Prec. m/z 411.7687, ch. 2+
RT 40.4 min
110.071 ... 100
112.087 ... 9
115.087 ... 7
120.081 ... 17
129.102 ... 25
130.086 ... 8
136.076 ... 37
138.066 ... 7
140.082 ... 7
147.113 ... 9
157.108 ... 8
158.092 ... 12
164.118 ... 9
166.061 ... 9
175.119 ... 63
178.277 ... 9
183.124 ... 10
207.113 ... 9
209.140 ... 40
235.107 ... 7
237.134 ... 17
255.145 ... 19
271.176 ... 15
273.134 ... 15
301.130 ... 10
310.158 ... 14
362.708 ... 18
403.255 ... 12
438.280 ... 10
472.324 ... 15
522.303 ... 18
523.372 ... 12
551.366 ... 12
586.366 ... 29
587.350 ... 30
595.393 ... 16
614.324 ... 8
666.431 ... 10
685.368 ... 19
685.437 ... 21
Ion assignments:
y1 175.12
y2-NH3 255.15
y5 595.39
b5 551.37
y1-NH3 158.09
p-NH3^2 403.26
a5 523.37
b4 438.28
y6 666.43
imm. R-NH3 112.09
y1-H2O 157.11
Match: RAPLLPR
Confidence: possible, 50%
Next best: RAPILPR, possible, 50%
Mass alone cannot separate the I and L versions.

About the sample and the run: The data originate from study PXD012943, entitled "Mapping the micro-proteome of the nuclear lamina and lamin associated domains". Material from Mus musculus was analysed. Protease for the digest: trypsin. Fragmentation: HCD; instrument: LTQ Orbitrap.